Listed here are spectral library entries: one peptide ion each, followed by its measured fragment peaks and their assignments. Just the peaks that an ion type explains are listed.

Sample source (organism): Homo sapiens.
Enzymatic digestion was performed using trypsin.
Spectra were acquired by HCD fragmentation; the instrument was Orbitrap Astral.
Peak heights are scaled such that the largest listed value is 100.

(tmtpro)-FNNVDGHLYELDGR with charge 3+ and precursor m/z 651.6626
110.07	100	imm H
112.09	7	imm R-NH3
120.08	10	imm F
158.09	10	y1-NH3+
167.09	18	internal GH-CO
175.12	12	y1+
195.09	19	internal GH
215.11	9	y2-NH3+
223.15	7	internal HL-CO
229.09	3	internal NN
232.14	99	y2+
249.16	5	internal LY-CO
251.15	5	internal HL
277.15	5	internal LY
293.11	9	internal YE
305.21	10	intact tag
308.17	6	internal GHL
310.11	10	internal DGH
330.14	5	y3-NH3+
347.17	10	y3+
406.20	4	internal LYE
409.18	2	internal VDGH
423.20	3	internal DGHL
424.29	5	a1+
443.22	4	y4-NH3+
452.28	22	b1+
460.25	17	y4+
501.75	7	y8++
521.22	2	internal YELD
535.77	3	b7-H2O++
536.27	3	b7-NH3++
538.33	2	a2+
544.77	21	b7++
566.33	25	b2+
571.28	3	y5-H2O+
587.78	2	y10++
589.29	23	y5+
601.32	7	b8++
645.66	2	p-H2O+++
663.34	2	b3-NH3+
680.37	41	b3+
682.84	2	b9++
751.36	2	y13++
751.44	5	a4+
752.35	74	y6+
779.44	9	b4+
865.44	51	y7+
877.44	2	b5-NH3+
894.46	27	b5+
934.46	5	b6-NH3+
951.48	43	b6+
1002.50	8	y8+
1059.52	25	y9+
1088.54	2	b7+
1174.55	26	y10+
1273.61	3	y11+
1369.64	2	y12-H2O+
1501.71	3	y13+
Certainty: firm

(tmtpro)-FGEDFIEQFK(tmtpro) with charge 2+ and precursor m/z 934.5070
120.08	51	imm F
305.21	58	intact tag
424.29	31	a1+
451.32	100	y1+
452.29	44	b1+
509.30	17	b2+
610.34	19	a3+
638.34	27	b3+
753.37	71	b4+
855.49	19	y4+
872.45	17	a5+
882.44	16	b5-H2O+
900.45	60	b5+
1013.52	25	b6+
1142.57	28	b7+
1270.62	27	b8+
Certainty: firm

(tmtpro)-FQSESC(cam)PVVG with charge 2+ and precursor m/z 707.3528
120.08	27	imm F
175.11	25	y2+
296.20	15	internal PVV
305.21	46	intact tag
357.16	30	internal C(cam)PV
371.23	12	y4+
424.29	20	a1+
452.28	69	b1+
580.34	69	b2+
649.36	20	b3-H2O+
667.37	80	b3+
768.42	24	a4+
778.40	18	b4-H2O+
796.41	31	b4+
865.44	56	b5-H2O+
883.44	79	b5+
1015.48	61	a6+
1025.47	17	b6-H2O+
1043.49	100	b6+
1239.60	32	b8+
Certainty: firm